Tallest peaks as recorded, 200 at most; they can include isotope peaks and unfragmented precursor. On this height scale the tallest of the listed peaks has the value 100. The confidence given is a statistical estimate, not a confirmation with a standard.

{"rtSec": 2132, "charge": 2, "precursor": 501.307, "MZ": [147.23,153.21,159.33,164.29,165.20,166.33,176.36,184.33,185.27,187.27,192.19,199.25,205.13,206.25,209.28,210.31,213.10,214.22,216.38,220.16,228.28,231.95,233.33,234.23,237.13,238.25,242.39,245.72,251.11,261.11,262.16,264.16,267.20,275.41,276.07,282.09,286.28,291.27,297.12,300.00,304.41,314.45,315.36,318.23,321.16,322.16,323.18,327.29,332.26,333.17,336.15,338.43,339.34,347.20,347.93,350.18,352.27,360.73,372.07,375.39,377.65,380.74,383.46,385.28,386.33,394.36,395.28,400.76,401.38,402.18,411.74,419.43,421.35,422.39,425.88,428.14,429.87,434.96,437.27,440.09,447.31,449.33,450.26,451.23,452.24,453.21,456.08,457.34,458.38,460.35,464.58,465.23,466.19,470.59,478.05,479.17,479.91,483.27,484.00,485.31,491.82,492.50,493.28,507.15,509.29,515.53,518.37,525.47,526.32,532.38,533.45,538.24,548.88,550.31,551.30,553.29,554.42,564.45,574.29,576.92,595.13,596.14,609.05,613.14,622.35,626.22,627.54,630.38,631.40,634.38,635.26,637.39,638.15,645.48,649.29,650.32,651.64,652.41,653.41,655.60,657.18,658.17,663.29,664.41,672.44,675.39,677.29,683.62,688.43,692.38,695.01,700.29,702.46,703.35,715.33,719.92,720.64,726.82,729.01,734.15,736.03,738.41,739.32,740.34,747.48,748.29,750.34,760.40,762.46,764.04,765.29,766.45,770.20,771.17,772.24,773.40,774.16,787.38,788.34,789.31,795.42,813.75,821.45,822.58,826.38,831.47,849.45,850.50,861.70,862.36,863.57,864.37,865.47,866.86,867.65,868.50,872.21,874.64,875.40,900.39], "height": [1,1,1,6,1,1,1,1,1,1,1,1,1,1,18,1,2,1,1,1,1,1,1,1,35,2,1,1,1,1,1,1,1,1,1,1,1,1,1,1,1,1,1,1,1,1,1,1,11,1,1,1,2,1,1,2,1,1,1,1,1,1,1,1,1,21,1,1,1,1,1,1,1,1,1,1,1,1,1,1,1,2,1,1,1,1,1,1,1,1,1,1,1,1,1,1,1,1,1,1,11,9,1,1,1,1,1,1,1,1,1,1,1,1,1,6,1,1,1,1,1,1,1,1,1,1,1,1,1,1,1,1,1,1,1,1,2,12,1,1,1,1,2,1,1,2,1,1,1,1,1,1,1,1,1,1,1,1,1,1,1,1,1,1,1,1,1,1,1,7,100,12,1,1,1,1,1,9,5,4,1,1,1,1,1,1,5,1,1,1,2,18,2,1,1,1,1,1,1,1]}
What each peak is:
y3 +GEK[Label:13C(6)]	339.34
y5 +TL	553.29
y6 +V	652.41
y7 +L	765.29
y8 +V	864.37
b2 +HV	237.13
b3 +L	350.18
b6 +VTL	663.29
b8 +GE	849.45
b3-H2O	332.26
a2	209.28
precursor-H2O^2+	492.50
y5 iso1	554.42
y6 iso1	653.41
b6 iso1	664.41
y7 iso1	766.45
b8 iso1	850.50
y8 iso1	865.47
Suggested sequence: HVLVTLGEK[Label:13C(6)] (99%)
Elemental formula: C39[13C]6H78N12O13 | Cleavages seen: 6 of 8 | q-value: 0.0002 | Taxon: Mus musculus | Observed mass: 1000.599 Da | Order taken from the database: T5-L6, G7-E8

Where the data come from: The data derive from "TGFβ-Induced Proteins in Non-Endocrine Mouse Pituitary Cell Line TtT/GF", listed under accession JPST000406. Species of origin: Mus musculus. Experimental condition: strain: TtT/GF; material: cultured cells; silac mix: vehicle (light) and TGFβ (heavy); fraction: fraction 12. Cleaved with trypsin. Source instrument: LTQ Orbitrap. Fragment masses are of low resolution, good to about 0.5 m/z.